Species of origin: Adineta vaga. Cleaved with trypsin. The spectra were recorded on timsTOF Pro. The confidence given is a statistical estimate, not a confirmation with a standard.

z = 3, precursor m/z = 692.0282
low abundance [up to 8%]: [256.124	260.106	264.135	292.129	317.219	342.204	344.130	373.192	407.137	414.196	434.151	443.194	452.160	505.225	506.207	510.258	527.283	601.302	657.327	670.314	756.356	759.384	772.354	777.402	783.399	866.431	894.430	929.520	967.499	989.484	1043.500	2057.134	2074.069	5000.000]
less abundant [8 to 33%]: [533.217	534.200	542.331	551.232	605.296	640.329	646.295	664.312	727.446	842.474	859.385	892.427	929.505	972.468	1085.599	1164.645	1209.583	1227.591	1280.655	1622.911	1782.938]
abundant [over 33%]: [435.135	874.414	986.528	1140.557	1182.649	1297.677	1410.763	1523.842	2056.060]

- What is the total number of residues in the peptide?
  19 residues.

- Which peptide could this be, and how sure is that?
  * QYC(cam)VILDPVGSDGKPQLGK, 99%

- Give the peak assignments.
  int. C(cam)V 260.106
a2 264.135
b2 292.129
y3 317.219
int. ILD 342.204
int. C(cam)VI 373.192
b3-H2O 434.151
b3-NH3 435.135
b3 452.160
b4-H2O 533.217
b4-NH3 534.200
y5 542.331
b4 551.232
b5 664.312
y7 727.446
b6-H2O 759.384
b6 777.402
y8 842.474
b7-H2O 874.414
b7 892.427
y9 929.505
y10 986.528
b8 989.484
y11 1085.599
y12-H2O 1164.645
y12 1182.649
y13-NH3 1280.655
y13 1297.677
y14 1410.763
y15 1523.842
y16 1622.911
y17 1782.938
precursor 2074.069